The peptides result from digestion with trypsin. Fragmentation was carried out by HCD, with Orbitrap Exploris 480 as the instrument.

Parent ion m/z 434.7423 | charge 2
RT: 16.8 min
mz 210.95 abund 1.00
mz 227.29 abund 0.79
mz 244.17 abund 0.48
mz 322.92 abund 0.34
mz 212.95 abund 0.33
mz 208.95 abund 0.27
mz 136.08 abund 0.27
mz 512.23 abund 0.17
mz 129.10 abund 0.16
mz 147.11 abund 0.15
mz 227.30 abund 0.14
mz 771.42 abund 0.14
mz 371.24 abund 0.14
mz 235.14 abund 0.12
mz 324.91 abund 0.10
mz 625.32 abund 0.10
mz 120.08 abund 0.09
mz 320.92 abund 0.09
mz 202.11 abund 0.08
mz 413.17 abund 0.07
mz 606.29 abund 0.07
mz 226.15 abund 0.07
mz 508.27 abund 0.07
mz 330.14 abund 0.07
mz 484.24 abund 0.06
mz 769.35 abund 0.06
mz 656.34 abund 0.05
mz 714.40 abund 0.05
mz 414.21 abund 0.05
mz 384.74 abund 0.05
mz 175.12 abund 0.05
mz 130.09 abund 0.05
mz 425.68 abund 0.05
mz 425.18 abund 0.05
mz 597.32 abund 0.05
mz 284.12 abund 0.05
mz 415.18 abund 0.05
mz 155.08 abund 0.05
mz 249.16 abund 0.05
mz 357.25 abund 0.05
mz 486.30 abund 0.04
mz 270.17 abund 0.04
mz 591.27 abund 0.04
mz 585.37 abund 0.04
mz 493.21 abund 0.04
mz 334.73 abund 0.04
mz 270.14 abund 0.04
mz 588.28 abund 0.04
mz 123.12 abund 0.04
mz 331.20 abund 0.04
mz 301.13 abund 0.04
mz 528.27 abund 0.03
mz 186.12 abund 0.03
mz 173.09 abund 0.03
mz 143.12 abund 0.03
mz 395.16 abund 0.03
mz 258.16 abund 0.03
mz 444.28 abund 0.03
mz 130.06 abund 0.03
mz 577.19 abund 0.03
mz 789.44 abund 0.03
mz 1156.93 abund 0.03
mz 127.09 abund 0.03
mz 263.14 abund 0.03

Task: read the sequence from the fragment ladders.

In neutral form, the 2+ precursor at m/z 434.7423 has a mass of 867.470 Da.

y ladder, starting at 19.018 for water plus a proton, read from the C-terminus:
y1 147.11: +128.09 = K
y2 244.17: +97.06 = P
y3 357.25: +113.08 = L/I
y 714.40: +357.15 = an unread stretch
y 771.42: +57.02 = G
Last y ion to MH+: 97.06 = P

We read the b series from the N-terminus, starting from a proton (1.007):
b2 155.08: +154.07 = perhaps G + P (order unknown)
b3 284.12: +129.04 = E
b4 413.17: +129.05 = E
b5 512.23: +99.06 = V
b6 625.32: +113.09 = L/I
Gap between the last b ion and the whole peptide (MH+, less water): 225.15 = perhaps K + P (order unknown)

Calculated mass 867.470 Da; matched peptide PGEEVIPK. The steps do not tell L from I, so the letters chosen there are not shown by the ladders.

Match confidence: 0.99
Marked peaks:
mz,ion
147.11,y1
244.17,y2
357.25,y3
714.40,y6
771.42,y7
155.08,b2
284.12,b3
413.17,b4
512.23,b5
625.32,b6
129.10,y1-H2O
130.09,y1-NH3
226.15,y2-H2O
395.16,b4-H2O
127.09,a2
484.24,a5
597.32,a6
415.18,internal-GEEV